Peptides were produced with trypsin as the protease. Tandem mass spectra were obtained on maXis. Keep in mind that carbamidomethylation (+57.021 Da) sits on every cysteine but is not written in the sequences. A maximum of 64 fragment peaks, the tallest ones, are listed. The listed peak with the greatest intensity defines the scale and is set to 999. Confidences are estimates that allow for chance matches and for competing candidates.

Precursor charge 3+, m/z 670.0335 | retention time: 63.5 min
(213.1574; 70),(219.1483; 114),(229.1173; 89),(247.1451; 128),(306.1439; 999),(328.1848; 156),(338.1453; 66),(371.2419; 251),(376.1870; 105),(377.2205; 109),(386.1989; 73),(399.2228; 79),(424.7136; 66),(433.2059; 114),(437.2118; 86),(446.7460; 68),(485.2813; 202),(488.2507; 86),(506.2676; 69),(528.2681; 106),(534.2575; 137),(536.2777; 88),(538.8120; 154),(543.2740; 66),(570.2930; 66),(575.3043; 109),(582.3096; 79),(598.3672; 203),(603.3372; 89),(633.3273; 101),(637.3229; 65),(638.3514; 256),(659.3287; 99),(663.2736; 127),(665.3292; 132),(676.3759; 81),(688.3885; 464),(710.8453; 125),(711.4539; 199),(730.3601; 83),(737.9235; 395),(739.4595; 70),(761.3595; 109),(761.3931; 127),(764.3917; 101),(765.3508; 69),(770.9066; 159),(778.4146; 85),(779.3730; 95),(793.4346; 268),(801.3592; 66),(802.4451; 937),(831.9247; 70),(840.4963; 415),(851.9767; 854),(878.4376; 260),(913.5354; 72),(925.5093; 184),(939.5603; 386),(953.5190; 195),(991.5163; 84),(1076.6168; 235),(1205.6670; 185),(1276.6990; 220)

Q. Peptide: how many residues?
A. Number of residues: 18.

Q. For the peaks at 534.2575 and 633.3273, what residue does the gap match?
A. Between the peaks lies a gap of 99.0698, matching valine (V), for which the residue mass is 99.0684.

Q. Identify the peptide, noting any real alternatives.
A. TGFVEVVAEHVEILNPVR (prob. 0.99)

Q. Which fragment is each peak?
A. 306.1439 b3; 802.4451 y14(2+); 851.9767 y15(2+); 688.3885 y12(2+); 840.4963 y7; 737.9235 y13(2+); 939.5603 y8; 793.4346 y14-18(2+); 371.2419 y3; 1076.6168 y9; 1276.6990 y11; 598.3672 y5; 485.2813 y4; 711.4539 y6; 1205.6670 y10; 925.5093 y16(2+); 328.1848 internal-VEV; 538.8120 y9(2+); 534.2575 b5; 247.1451 internal-FV; 433.2059 internal-GFVE; 219.1483 internal-FV-28; 376.1870 internal-FVE; 633.3273 b6; 603.3372 y10(2+); 229.1173 internal-VE; 437.2118 internal-VAEH; 399.2228 internal-EVVA; 338.1453 internal-AEH

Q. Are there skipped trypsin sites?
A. Missed cleavages: none.

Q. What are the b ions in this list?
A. b3, b5 and b6.

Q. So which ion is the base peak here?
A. Peak m/z 306.1439 -> b3: the first 3 residues (TGF), charge 1+.